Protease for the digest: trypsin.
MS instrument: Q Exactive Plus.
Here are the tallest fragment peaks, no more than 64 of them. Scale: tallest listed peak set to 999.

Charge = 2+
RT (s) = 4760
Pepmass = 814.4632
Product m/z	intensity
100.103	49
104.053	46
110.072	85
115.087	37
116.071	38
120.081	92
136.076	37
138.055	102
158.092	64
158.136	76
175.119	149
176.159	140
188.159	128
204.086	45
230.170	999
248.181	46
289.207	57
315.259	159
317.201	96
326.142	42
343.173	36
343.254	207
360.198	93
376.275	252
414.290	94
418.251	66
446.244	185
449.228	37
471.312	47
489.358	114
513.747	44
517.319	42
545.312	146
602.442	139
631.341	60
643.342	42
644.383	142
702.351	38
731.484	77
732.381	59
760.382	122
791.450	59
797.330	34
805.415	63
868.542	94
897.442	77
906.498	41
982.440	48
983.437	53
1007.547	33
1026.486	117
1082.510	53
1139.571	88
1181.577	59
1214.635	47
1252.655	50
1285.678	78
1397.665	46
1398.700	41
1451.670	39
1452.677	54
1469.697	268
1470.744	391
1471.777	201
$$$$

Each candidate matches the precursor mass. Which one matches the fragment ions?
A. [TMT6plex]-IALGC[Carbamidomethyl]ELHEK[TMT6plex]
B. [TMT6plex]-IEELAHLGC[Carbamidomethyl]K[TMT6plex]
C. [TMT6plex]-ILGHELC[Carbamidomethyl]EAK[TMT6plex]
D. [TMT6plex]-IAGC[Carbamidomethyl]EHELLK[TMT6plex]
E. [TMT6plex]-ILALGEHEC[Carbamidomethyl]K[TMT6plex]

Option D. Matched fragment ions of the b and y series: 7 for A, 5 for B, 5 for C, 19 for D and 5 for E.

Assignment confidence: very strong, 99%
Ion assignments: y1 = 376.275; y2 = 489.358; y3 = 602.442; y4 = 731.484; y5 = 868.542; y8 = 1214.635; y9 = 1285.678; y9^2 = 643.342; b1 = 343.254; b2 = 414.290; b3 = 471.312; b4 = 631.341; b5 = 760.382; b6 = 897.442; b6^2 = 449.228; b7 = 1026.486; b7^2 = 513.747; b8 = 1139.571; b9 = 1252.655; a1 = 315.259; H immonium = 110.072; tag ion = 230.170
Likely co-fragmented peptide: [TMT6plex]-SEVVFNTMEQGR, charge 2, m/z 813.41; its peaks: y1 = 175.119; y3 = 360.198; b2 = 446.244; b3 = 545.312; b4 = 644.383; b5 = 791.450; y8 = 982.440